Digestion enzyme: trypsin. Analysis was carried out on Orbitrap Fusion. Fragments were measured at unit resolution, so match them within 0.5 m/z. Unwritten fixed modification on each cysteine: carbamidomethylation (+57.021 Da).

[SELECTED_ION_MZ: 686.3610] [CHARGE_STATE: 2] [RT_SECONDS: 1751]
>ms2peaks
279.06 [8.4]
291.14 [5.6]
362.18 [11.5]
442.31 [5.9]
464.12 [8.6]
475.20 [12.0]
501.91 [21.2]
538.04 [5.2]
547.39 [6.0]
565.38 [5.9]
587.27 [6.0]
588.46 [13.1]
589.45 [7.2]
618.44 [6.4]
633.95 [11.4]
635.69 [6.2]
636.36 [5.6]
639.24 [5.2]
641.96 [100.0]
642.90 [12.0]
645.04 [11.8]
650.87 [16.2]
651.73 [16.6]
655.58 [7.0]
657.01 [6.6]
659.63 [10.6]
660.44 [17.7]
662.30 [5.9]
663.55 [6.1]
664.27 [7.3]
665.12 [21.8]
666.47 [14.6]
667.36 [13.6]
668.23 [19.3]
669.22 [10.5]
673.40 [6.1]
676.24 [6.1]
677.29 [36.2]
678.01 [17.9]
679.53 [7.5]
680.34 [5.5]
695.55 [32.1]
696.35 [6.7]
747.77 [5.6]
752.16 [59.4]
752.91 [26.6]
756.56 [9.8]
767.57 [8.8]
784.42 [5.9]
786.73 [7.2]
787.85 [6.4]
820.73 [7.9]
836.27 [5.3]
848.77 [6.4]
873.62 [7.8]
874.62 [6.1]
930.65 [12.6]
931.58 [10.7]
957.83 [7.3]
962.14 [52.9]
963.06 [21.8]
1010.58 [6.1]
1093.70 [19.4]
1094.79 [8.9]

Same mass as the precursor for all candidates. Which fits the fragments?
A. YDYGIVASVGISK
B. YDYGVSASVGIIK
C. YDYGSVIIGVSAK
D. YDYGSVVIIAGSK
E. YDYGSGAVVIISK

YDYGSVVIIAGSK, listed as D. Matching the b and y ions to the spectrum gives 6 for A, 7 for B, 7 for C, 13 for D and 8 for E.

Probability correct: 99%
Assigned peaks:
y3 +GSK	291.14
y4 +A	362.18
y5 +I	475.20
y6 +I	588.46
y9 +SVV	873.62
y10 +G	930.65
y11 +Y	1093.70
y11^2	547.39
b2 +YD	279.06
b3 +Y	442.31
b7	784.42
b9 +II	1010.58
precursor-18^2	677.29
y11 isotope	1094.79